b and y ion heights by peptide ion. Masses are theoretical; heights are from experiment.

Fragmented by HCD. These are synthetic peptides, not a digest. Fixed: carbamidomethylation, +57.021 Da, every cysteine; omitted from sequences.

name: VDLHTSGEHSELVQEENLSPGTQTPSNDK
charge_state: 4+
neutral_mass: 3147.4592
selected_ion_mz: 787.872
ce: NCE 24
masses: [147.113, 262.140, 280.637, 376.183, 463.215, 465.246, 511.583, 522.751, 532.244, 554.597, 560.267, 566.267, 596.765, 597.611, 635.626, 653.307, 661.315, 673.320, 702.331, 702.841, 766.871, 789.374, 831.392, 863.740, 890.421, 895.913, 922.437, 947.443, 952.935, 1001.458, 1009.477, 1044.496, 1052.993, 1131.528, 1192.523, 1244.612, 1305.607, 1404.675, 1532.734]
heights: [0.020, 0.020, 0.030, 0.020, 0.010, 0.030, 0.020, 0.970, 0.020, 0.020, 0.210, 0.210, 0.040, 0.040, 0.070, 0.100, 0.070, 0.270, 0.240, 0.190, 0.240, 0.060, 0.240, 0.030, 0.040, 0.260, 0.010, 0.100, 0.660, 0.020, 0.210, 1.000, 0.270, 0.190, 0.030, 0.020, 0.030, 0.040, 0.020]
assignment: ["y1", "y2", "y5^2", "y3", "y4", "b4", "b14^3", "y10^2", "b10^2", "b15^3", "y5", "y11^2", "b11^2", "b16^3", "b17^3", "b12^2", "y6", "b18^3", "b19^3", "b13^2", "b14^2", "y7", "b15^2", "b24^3", "y8", "b16^2", "y17^2", "y9", "b17^2", "b28^3", "b18^2", "y10", "b19^2", "y11", "b11", "y12", "b12", "b13", "b14"]

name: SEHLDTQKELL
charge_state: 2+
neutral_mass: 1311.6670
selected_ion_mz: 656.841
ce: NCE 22
masses: [132.102, 217.082, 245.186, 354.141, 374.229, 467.225, 470.230, 502.324, 534.751, 548.803, 582.252, 591.293, 613.325, 683.299, 731.430, 811.358, 846.457, 939.453, 959.541, 1068.496, 1096.600]
heights: [0.020, 0.010, 0.080, 0.100, 0.020, 0.090, 0.020, 0.030, 0.370, 0.320, 0.070, 1.000, 0.010, 0.020, 0.050, 0.070, 0.110, 0.080, 0.090, 0.090, 0.020]
assignment: ["y1", "b2", "y2", "b3", "y3", "b4", "b8^2", "y4", "b9^2", "y9^2", "b5", "b10^2", "y10^2", "b6", "y6", "b7", "y7", "b8", "y8", "b9", "y9"]

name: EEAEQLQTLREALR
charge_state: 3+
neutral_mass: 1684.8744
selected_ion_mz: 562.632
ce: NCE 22
masses: [259.092, 322.696, 330.130, 379.238, 429.761, 459.172, 488.283, 493.791, 550.333, 614.362, 678.883, 714.402, 778.923]
heights: [0.120, 0.050, 0.020, 0.070, 0.400, 0.010, 0.020, 0.710, 1.000, 0.980, 0.370, 0.580, 0.020]
assignment: ["b2", "y5^2", "b3", "y6^2", "y7^2", "b4", "y4", "y8^2", "y9^2", "y10^2", "y11^2", "y12^2", "y13^2"]

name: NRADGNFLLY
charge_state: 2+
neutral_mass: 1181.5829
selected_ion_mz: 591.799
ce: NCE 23
masses: [182.081, 295.165, 388.178, 408.249, 444.720, 457.215, 501.262, 628.280, 775.348, 888.432, 1001.516]
heights: [0.420, 0.780, 0.400, 0.040, 1.000, 0.040, 0.390, 0.060, 0.460, 0.970, 0.260]
assignment: ["y1", "y2", "b7^2", "y3", "b8^2", "b4", "b9^2", "b6", "b7", "b8", "b9"]

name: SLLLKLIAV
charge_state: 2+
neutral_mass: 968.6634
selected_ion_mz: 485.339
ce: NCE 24
masses: [118.086, 189.123, 201.123, 302.207, 314.207, 385.281, 391.281, 415.292, 426.799, 427.292, 441.823, 543.386, 555.386, 656.471, 668.471, 769.555, 781.555, 852.592]
heights: [0.290, 0.380, 0.670, 0.020, 0.260, 0.170, 0.010, 0.020, 0.040, 0.090, 0.010, 0.240, 0.030, 0.570, 0.160, 1.000, 0.410, 0.460]
assignment: ["y1", "y2", "b2", "y3", "b3", "y7^2", "b7^2", "y4", "b8^2", "b4", "y8^2", "y5", "b5", "y6", "b6", "y7", "b7", "b8"]

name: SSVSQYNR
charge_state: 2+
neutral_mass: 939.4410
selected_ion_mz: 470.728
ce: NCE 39
masses: [175.071, 175.119, 289.162, 452.225, 580.284, 667.316, 766.384, 853.416]
heights: [0.240, 0.340, 0.040, 0.230, 0.150, 1.000, 0.200, 0.020]
assignment: ["b2", "y1", "y2", "y3", "y4", "y5", "y6", "y7"]

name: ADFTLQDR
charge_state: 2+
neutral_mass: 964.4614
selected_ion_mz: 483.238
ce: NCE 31
masses: [175.119, 187.071, 266.148, 290.146, 316.672, 334.140, 390.206, 418.204, 435.187, 531.289, 548.271, 632.336, 779.405, 894.432]
heights: [0.540, 0.230, 0.020, 0.110, 0.020, 0.060, 0.050, 0.390, 0.040, 0.840, 0.060, 1.000, 0.500, 0.150]
assignment: ["y1", "b2", "y4^2", "y2", "y5^2", "b3", "y6^2", "y3", "b4", "y4", "b5", "y5", "y6", "y7"]

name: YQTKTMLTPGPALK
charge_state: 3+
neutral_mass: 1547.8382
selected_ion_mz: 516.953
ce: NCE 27
masses: [147.113, 260.197, 291.684, 292.129, 342.208, 377.184, 393.177, 428.287, 433.726, 484.250, 485.308, 578.842, 582.361, 622.320, 629.365, 683.409, 693.395, 753.360, 796.493, 866.444, 967.492, 1028.581]
heights: [0.050, 0.010, 0.420, 0.150, 0.060, 0.010, 0.010, 0.050, 0.040, 0.060, 0.080, 0.020, 1.000, 0.030, 0.120, 0.140, 0.020, 0.080, 0.040, 0.110, 0.050, 0.040]
assignment: ["y1", "y2", "y6^2", "b2", "y7^2", "b6^2", "b3", "y4", "b7^2", "b8^2", "y5", "y11^2", "y6", "b5", "y12^2", "y7", "y13^2", "b6", "y8", "b7", "b8", "y10"]

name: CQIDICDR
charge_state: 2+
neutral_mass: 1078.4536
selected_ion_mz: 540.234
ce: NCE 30
masses: [175.119, 289.096, 290.146, 402.181, 450.177, 517.208, 563.261, 630.292, 678.288, 791.372, 919.430]
heights: [0.170, 0.660, 0.060, 0.090, 0.280, 0.050, 0.450, 0.020, 0.910, 1.000, 0.070]
assignment: ["y1", "b2", "y2", "b3", "y3", "b4", "y4", "b5", "y5", "y6", "y7"]

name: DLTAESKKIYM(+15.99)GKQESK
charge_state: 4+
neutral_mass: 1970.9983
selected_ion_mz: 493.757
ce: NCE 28
masses: [147.113, 229.118, 234.145, 330.166, 481.594, 524.608, 548.287, 581.970, 614.324, 619.664, 721.887, 786.409]
heights: [0.020, 0.090, 0.050, 0.010, 0.030, 0.030, 0.160, 1.000, 0.020, 0.020, 0.030, 0.050]
assignment: ["y1", "b2", "y2", "b3", "y12^3", "y13^3", "y14^3", "y15^3", "y10^2", "y16^3", "y12^2", "y13^2"]

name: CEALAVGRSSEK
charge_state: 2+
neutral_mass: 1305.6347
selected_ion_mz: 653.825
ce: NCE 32
masses: [147.113, 290.081, 361.118, 450.219, 474.202, 509.288, 545.239, 573.809, 606.321, 644.307, 663.342, 762.410, 833.448, 946.532, 1017.569, 1031.494, 1160.536]
heights: [0.180, 0.540, 1.000, 0.020, 0.140, 0.130, 0.110, 0.030, 0.030, 0.060, 0.450, 0.420, 0.880, 0.460, 0.520, 0.030, 0.110]
assignment: ["y1", "b2", "b3", "y4", "b4", "y10^2", "b5", "y11^2", "y5", "b6", "y6", "y7", "y8", "y9", "y10", "b10", "b11"]

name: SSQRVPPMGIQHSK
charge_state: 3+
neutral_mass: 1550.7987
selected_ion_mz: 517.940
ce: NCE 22
masses: [328.180, 376.706, 442.226, 497.761, 499.262, 558.299, 669.368, 800.408, 897.461]
heights: [0.571, 0.571, 0.143, 1.000, 0.143, 0.571, 0.571, 0.143, 0.286]
assignment: ["b6^2", "b7^2", "b8^2", "y9^2", "y4", "b5", "y6", "y7", "y8"]

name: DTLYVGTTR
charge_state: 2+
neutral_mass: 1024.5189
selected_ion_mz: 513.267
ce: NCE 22
masses: [175.119, 217.082, 276.167, 330.166, 348.687, 377.214, 405.229, 434.236, 493.229, 533.304, 592.298, 649.319, 696.367, 809.452]
heights: [0.010, 0.250, 0.020, 0.320, 0.030, 0.050, 0.170, 0.730, 0.280, 0.870, 0.110, 0.010, 1.000, 0.340]
assignment: ["y1", "b2", "y2", "b3", "y6^2", "y3", "y7^2", "y4", "b4", "y5", "b5", "b6", "y6", "y7"]